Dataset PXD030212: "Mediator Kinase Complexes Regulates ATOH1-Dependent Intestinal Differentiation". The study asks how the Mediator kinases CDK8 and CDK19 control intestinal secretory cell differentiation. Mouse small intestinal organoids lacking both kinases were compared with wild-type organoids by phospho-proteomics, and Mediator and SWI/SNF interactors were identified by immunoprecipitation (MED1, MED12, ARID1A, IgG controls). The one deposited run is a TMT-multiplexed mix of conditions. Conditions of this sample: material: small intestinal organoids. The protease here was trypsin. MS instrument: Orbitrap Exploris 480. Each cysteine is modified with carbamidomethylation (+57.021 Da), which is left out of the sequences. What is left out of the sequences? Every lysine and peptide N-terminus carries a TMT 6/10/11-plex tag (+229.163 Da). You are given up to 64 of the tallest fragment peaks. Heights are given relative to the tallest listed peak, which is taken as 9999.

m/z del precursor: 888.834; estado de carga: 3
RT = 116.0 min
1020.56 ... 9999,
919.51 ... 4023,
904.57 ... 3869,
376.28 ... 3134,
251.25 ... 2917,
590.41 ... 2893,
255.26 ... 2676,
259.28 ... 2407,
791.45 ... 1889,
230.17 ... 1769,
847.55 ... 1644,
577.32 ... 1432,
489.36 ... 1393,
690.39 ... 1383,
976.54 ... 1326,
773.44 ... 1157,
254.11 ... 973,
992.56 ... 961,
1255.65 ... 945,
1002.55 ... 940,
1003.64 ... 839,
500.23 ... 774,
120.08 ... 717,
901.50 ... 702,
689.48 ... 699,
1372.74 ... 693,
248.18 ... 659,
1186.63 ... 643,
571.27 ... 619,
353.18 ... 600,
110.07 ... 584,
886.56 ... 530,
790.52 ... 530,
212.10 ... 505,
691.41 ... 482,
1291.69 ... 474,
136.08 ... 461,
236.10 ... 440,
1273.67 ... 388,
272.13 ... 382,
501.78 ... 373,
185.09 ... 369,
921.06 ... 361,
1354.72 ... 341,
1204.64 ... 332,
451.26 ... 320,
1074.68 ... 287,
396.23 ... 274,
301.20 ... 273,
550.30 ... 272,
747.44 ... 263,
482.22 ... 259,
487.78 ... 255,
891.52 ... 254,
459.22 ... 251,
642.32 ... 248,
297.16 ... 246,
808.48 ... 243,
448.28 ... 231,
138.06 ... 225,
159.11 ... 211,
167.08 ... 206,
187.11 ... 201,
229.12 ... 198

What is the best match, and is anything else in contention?
AFELTQTPSSVEAAVGGTVTIK
Reliability: 0.99
Other possibilities: n/a

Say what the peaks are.
120.08 = imm F | 159.11 = int(SV-CO) | 167.08 = int(PS-H2O) | 185.09 = int(PS) | 187.11 = int(SV) | 229.12 = int(VE) | 230.17 = tag ion | 254.11 = int(PSS-H2O) | 272.13 = int(PSS) | 301.20 = b1 | 376.28 = y1 | 448.28 = b2 | 489.36 = y2 | 500.23 = int(PSSVE) | 571.27 = int(PSSVEA) | 577.32 = b3 | 590.41 = y3 | 689.48 = y4 | 773.44 = b5-H2O | 790.52 = y5 | 791.45 = b5 | 847.55 = y6 | 886.56 = y7-H2O | 891.52 = a6 | 901.50 = b6-H2O | 904.57 = y7 | 919.51 = b6 | 992.56 = a7 | 1002.55 = b7-H2O | 1003.64 = y8 | 1020.56 = b7 | 1074.68 = y9 | 1186.63 = b9-H2O | 1204.64 = b9 | 1273.67 = b10-H2O | 1291.69 = b10 | 1372.74 = b11-H2O